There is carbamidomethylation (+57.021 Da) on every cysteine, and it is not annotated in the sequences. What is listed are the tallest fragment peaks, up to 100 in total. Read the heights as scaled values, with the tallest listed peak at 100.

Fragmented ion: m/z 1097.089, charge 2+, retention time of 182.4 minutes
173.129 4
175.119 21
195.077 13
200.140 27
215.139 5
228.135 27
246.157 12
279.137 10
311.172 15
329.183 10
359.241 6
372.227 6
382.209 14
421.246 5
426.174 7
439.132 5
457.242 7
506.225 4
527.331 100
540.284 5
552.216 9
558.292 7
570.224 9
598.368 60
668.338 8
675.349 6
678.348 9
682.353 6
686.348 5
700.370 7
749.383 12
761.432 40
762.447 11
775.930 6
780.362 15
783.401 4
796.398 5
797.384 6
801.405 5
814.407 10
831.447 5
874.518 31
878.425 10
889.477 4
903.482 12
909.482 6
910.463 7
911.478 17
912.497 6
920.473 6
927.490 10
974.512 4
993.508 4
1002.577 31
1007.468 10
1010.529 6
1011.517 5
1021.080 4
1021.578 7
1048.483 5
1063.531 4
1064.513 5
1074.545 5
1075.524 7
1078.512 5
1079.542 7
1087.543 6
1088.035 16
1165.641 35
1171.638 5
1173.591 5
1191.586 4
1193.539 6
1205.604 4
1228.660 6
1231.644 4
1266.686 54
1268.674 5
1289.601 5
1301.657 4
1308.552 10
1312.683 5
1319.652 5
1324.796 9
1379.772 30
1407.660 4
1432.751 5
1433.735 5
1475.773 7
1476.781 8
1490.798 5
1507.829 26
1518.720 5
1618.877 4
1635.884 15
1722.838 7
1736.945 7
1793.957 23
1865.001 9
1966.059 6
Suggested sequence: NITAGTQQLTYQLYAPALAR - high, 99%
Modified residues: none; Elemental formula: C98H157N27O30; Matched intensity: 65%; Bonds covered: 17 of 19; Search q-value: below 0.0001; Measured neutral mass: 2192.163 Da; Residues the ladder does not order: N1-I2, P16-A17
Fragment matches:
175.119	y1 +R
246.157	y2 +A
359.241	y3 +L
527.331	y5 +PA
598.368	y6 +A
761.432	y7 +Y
874.518	y8 +L
1002.577	y9 +Q
1165.641	y10 +Y
1266.686	y11 +T
1379.772	y12 +L
1507.829	y13 +Q
1635.884	y14 +Q
1736.945	y15 +T
1793.957	y16 +G
1865.001	y17 +A
1966.059	y18 +T
228.135	b2 +NI
329.183	b3 +T
457.242	b5 +AG
558.292	b6 +T
686.348	b7 +Q
814.407	b8 +Q
927.490	b9 +L
1319.652	b12 +TYQ
1432.751	b13 +L
1490.798	y13-NH3
1618.877	y14-NH3
974.512	y18-H2O²⁺
311.172	b3-H2O
382.209	b4-H2O
540.284	b6-H2O
668.338	b7-H2O
796.398	b8-H2O
797.384	b8-NH3
909.482	b9-H2O
910.463	b9-NH3
1010.529	b10-H2O
1011.517	b10-NH3
1173.591	b11-H2O
1301.657	b12-H2O
200.140	a2
215.139	int IT

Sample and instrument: The sample: organism: Synechococcus; treatment: cyanophage infection. Enzyme: trypsin. Instrument and fragmentation method: Q Exactive, HCD.